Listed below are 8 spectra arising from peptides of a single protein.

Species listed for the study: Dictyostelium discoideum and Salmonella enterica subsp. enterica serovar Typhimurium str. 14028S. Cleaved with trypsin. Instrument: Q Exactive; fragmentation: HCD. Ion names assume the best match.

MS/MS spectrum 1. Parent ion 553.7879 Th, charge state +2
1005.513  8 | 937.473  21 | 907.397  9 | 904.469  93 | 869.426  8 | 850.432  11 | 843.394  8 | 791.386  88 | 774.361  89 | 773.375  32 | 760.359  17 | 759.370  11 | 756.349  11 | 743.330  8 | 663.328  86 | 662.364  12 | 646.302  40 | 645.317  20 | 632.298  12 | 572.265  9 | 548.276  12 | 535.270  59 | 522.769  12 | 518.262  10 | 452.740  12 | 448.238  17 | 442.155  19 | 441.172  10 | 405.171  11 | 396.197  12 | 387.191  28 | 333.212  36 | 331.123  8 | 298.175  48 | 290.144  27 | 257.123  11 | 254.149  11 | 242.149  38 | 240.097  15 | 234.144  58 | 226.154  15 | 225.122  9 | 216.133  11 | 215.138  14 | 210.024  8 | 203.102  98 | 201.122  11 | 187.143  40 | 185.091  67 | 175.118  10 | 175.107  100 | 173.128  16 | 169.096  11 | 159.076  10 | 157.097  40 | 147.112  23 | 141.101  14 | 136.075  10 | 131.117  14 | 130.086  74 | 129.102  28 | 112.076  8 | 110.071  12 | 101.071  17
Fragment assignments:
- 101.07: immonium Q
- 129.10: y1-H2O
- 130.09: y1-NH3
- 147.11: y1
- 175.11: a2
- 185.09: b2-H2O
- 187.14: int(TI-CO)
- 203.10: b2
- 215.14: int(TI)
- 216.13: y2-H2O
- 234.14: y2
- 242.15: int(IQ)
- 257.12: int(QQ)
- 298.18: b3-H2O
- 331.12: int(QSD)
- 333.21: y3
- 387.19: y7-H2O²⁺
- 396.20: y7²⁺
- 448.24: y4
- 452.74: y8²⁺
- 535.27: y5
- 645.32: y6-H2O
- 646.30: y6-NH3
- 663.33: y6
- 756.35: b7-H2O
- 773.38: y7-H2O
- 774.36: b7
- 791.39: y7
- 904.47: y8
- 1005.51: y9
Candidate peptides:
1. TTIQQSDVSK	firm

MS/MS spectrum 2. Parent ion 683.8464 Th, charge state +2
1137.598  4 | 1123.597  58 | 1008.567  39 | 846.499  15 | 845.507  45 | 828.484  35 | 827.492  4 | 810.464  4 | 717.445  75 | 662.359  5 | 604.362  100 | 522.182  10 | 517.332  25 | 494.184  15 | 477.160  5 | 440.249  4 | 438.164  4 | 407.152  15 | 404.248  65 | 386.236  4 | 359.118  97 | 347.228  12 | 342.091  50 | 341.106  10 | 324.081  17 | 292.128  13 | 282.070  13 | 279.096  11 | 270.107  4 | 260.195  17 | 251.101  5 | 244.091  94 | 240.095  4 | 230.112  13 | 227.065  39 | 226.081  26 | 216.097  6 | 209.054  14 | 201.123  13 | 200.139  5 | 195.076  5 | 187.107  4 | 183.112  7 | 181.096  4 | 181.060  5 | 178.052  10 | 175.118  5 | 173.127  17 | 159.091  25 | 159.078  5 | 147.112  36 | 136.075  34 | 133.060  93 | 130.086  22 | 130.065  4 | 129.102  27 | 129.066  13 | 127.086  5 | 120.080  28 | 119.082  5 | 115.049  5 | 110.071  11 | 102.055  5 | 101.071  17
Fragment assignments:
- 101.07: immonium Q
- 129.10: y1-H2O
- 130.09: y1-NH3
- 136.08: immonium Y
- 147.11: y1
- 173.13: int(IS-CO)
- 183.11: int(IS-H2O)
- 201.12: int(IS)
- 216.10: a2
- 226.08: b2-H2O
- 227.07: b2-NH3
- 244.09: b2
- 251.10: int(DY-CO)
- 260.20: y2
- 279.10: int(DY)
- 292.13: int(YQ)
- 341.11: b3-H2O
- 342.09: b3-NH3
- 347.23: y3
- 359.12: b3
- 386.24: y4-H2O
- 404.25: y4
- 407.15: int(QDY)
- 494.18: a4
- 517.33: y5
- 522.18: b4
- 604.36: y6
- 717.45: y7
- 827.49: y8-H2O
- 828.48: y8-NH3
- 845.51: y8
- 1008.57: y9
- 1123.60: y10
Candidate peptides:
1. DQDYQISIGSLK	firm

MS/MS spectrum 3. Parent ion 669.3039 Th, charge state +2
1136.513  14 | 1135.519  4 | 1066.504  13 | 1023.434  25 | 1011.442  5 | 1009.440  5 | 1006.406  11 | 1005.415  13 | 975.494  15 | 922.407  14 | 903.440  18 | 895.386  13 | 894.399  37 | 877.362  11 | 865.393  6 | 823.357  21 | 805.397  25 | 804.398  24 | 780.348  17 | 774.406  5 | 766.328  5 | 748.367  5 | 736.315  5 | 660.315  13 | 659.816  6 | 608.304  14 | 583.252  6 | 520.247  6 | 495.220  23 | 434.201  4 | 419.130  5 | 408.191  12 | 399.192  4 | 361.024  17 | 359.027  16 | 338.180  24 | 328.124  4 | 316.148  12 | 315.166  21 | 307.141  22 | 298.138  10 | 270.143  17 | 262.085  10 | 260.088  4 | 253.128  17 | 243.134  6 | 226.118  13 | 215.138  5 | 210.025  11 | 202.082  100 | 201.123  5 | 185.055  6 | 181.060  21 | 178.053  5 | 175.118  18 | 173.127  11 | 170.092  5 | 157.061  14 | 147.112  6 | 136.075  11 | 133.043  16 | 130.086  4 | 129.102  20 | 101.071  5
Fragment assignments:
- 129.10: y1-H2O
- 130.09: y1-NH3
- 133.04: immonium C(cam)
- 147.11: y1
- 173.13: int(IS-CO)
- 185.06: b2-NH3
- 201.12: int(IS)
- 202.08: b2
- 215.14: int(LE-CO)
- 243.13: int(LE)
- 262.09: int(TC[Carbamidomethyl])
- 298.14: b3-NH3
- 307.14: y2
- 315.17: b3
- 316.15: int(DIS)
- 408.19: y3
- 495.22: y4
- 608.30: y5
- 780.35: y7
- 877.36: y8-NH3
- 894.40: y8
- 1005.42: y9-H2O
- 1006.41: y9-NH3
- 1023.43: y9
- 1136.51: y10
Candidate peptides:
1. SNLENGDISTC[Carbamidomethyl]K	firm

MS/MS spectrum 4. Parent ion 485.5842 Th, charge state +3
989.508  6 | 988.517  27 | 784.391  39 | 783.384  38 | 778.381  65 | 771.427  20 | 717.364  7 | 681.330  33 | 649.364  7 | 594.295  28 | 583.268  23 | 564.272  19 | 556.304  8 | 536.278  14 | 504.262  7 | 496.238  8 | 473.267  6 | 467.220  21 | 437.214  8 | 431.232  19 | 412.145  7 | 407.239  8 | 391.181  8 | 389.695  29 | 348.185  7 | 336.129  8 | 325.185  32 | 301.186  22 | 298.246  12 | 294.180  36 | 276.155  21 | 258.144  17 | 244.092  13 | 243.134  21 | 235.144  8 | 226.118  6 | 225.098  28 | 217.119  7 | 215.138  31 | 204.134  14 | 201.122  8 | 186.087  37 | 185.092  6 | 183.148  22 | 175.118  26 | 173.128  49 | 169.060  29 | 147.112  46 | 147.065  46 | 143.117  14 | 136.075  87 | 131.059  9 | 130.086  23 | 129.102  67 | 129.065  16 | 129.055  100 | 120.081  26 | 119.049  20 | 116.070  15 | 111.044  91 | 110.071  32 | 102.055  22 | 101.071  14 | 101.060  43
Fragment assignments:
- 101.07: immonium Q
- 102.06: immonium E
- 110.07: immonium H
- 136.08: immonium Y
- 175.12: y1
- 215.14: a2
- 243.13: b2
- 389.70: y6²⁺
- 431.23: y3
- 467.22: b4
- 536.28: a5
- 564.27: b5
- 594.30: y4
- 681.33: y5
- 778.38: y6
- 988.52: y8
Candidate peptides:
1. LESHPIPSYQQR	firm

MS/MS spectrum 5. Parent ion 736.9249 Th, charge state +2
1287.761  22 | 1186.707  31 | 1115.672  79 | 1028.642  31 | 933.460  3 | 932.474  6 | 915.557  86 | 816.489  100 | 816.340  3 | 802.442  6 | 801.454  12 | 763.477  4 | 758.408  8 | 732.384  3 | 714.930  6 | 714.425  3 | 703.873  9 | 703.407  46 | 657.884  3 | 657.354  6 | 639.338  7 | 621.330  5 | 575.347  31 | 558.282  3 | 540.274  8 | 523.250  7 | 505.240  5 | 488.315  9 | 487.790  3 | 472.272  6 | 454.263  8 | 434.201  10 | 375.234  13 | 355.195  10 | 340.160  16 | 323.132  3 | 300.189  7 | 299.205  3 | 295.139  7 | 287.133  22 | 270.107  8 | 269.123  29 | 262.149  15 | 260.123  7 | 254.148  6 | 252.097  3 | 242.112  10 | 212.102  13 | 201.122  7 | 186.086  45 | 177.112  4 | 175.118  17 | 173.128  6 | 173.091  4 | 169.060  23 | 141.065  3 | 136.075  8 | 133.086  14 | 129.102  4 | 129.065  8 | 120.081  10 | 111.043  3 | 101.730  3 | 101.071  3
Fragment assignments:
- 101.07: immonium Q
- 169.06: b2-NH3
- 173.09: int(TA)
- 173.13: int(SL-CO)
- 175.12: y1
- 186.09: b2
- 201.12: int(SL)
- 242.11: int(TAS-H2O)
- 260.12: int(TAS)
- 262.15: y2
- 269.12: b3-H2O
- 270.11: b3-NH3
- 287.13: b3
- 300.19: int(SLV)
- 340.16: b4-H2O
- 375.23: y3
- 488.32: y4
- 540.27: b6-H2O
- 558.28: b6
- 575.35: y5
- 639.34: b7-H2O
- 657.35: b7
- 703.41: y6
- 816.49: y7
- 915.56: y8
- 1028.64: y9
- 1115.67: y10
- 1186.71: y11
- 1287.76: y12
Candidate peptides:
1. GQTASLVIQSIISR	firm

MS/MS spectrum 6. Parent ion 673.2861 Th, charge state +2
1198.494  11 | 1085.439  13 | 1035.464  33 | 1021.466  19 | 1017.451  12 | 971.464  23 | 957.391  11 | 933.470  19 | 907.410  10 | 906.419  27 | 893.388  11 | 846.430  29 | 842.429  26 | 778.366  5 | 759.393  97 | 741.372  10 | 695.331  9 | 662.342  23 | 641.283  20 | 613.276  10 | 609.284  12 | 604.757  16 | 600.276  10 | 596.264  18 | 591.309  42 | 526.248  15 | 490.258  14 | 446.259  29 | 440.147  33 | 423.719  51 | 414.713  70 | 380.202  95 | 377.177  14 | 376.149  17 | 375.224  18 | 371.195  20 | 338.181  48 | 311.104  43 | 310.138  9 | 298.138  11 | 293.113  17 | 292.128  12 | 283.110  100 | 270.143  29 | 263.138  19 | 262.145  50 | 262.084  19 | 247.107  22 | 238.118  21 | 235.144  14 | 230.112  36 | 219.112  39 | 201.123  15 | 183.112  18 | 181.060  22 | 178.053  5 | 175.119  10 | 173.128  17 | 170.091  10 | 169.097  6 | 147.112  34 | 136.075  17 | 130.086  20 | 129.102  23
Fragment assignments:
- 129.10: y1-H2O
- 130.09: y1-NH3
- 136.08: immonium Y
- 147.11: y1
- 247.11: b2-CH4SO
- 262.15: y2
- 283.11: a2
- 293.11: int(YE)
- 298.14: int(PEA)
- 311.10: b2
- 371.20: y7-H2O²⁺
- 375.22: y3
- 376.15: b3-CH4SO
- 380.20: y7²⁺
- 440.15: b3
- 446.26: y4
- 526.25: int(PEALD)
- 641.28: p-CH4SO²⁺
- 741.37: y7-H2O
- 759.39: y7
- 906.42: y8
- 971.46: y9-CH4SO
- 1017.45: y9-H2O
- 1035.46: y9
Candidate peptides:
1. M[Oxidation]YEM[Oxidation]SPEALDK	firm

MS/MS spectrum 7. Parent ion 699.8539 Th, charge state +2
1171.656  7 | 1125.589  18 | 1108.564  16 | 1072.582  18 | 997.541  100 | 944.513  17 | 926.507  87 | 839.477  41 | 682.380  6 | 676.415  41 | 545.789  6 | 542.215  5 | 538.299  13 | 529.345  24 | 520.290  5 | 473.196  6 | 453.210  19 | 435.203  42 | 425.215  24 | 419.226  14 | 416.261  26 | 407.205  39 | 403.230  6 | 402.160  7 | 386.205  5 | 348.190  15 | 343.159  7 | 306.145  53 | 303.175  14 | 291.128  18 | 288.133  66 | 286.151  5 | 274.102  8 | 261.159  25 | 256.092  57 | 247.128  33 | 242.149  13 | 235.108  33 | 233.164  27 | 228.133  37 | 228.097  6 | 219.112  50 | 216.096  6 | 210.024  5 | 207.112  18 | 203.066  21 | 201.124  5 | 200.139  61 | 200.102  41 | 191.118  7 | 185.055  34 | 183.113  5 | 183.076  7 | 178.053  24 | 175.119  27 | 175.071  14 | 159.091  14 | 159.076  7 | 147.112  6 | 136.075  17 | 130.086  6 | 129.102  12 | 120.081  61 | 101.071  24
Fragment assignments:
- 101.07: immonium Q
- 120.08: immonium F
- 136.08: immonium Y
- 159.08: int(SA)
- 175.07: a2
- 175.12: y1
- 185.06: b2-H2O
- 200.10: int(AQ)
- 203.07: b2
- 233.16: int(FI-CO)
- 242.15: int(LQ)
- 256.09: b3-H2O
- 261.16: int(FI)
- 274.10: b3
- 286.15: y2-NH3
- 303.18: y2
- 402.16: b4
- 416.26: y3
- 473.20: b5
- 529.35: y4
- 542.22: b6-H2O
- 676.42: y5
- 839.48: y6
- 926.51: y7
- 997.54: y8
- 1108.56: y9-NH3
- 1125.59: y9
Candidate peptides:
1. DSAQASYFILQR	firm

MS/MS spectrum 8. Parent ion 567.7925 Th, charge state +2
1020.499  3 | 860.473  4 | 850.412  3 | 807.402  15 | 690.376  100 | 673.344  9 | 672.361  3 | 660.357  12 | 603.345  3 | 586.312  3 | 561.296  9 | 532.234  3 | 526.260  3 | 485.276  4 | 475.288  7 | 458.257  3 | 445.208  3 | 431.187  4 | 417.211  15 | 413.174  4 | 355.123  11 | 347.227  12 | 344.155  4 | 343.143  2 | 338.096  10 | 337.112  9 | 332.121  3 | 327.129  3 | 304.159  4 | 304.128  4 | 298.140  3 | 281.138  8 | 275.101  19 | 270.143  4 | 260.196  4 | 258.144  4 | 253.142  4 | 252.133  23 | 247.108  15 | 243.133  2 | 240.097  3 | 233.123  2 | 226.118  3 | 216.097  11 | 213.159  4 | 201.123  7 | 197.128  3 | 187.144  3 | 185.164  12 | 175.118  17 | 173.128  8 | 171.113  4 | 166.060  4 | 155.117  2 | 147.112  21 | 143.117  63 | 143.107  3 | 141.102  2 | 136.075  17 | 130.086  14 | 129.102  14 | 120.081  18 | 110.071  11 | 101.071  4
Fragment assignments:
- 101.07: immonium Q
- 129.10: y1-H2O
- 130.09: y1-NH3
- 136.08: immonium Y
- 143.12: int(GI-CO)
- 147.11: y1
- 171.11: int(GI)
- 173.13: int(IS-CO)
- 201.12: int(IS)
- 216.10: int(SQ)
- 247.11: a2
- 258.14: int(GIS)
- 260.20: y2
- 275.10: b2
- 304.13: a3
- 332.12: b3
- 344.16: int(SQQ)
- 347.23: y3
- 417.21: a4
- 431.19: int(SQQS)
- 445.21: b4
- 458.26: y4-NH3
- 475.29: y4
- 532.23: b5
- 586.31: y5-NH3
- 603.35: y5
- 672.36: y6-H2O
- 673.34: y6-NH3
- 690.38: y6
- 860.47: y8
Candidate peptides:
1. [Gln->pyro-Glu]-QYGISQQSIK	firm

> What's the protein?
Myosin-I heavy chain (myoI, Q9U1M8, Dictyostelium discoideum).